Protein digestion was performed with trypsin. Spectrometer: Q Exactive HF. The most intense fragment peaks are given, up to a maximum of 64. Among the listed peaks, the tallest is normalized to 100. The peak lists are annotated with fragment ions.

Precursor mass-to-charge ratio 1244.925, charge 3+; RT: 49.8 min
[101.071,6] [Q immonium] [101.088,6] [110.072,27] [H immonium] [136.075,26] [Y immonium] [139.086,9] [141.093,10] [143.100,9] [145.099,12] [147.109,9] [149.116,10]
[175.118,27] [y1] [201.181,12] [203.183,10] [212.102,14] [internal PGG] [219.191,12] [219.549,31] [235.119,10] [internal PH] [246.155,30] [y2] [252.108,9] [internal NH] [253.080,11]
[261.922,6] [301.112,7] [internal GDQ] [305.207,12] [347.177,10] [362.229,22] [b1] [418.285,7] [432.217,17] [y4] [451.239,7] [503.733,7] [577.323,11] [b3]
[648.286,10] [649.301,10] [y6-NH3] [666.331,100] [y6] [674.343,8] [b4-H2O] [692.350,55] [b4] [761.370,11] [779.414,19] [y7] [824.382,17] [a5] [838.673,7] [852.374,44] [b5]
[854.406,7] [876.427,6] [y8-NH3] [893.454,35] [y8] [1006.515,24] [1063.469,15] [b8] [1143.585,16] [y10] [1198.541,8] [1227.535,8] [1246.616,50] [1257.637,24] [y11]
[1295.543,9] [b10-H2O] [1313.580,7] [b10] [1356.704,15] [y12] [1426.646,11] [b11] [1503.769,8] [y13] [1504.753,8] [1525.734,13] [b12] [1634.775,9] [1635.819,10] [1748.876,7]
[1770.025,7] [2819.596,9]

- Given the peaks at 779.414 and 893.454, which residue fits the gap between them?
  Between the peaks lies a gap of 114.040, matching asparagine (N), for which the residue mass is 114.043.

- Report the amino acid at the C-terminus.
  That is arginine (R).

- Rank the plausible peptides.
    (itraq8)-GSQDC(cam)PGGYSLVGDQC(cam)LMFVNHLNLPHGEAR (0.99)

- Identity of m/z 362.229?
  The signal at m/z 362.229 is annotated b1: the first residue (G), charge 1+.

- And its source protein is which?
  C-type lectin (C7M84_007127, A0A3R7M7S8), residues 48 to 78; the same sequence is also encoded elsewhere (other genes: 1).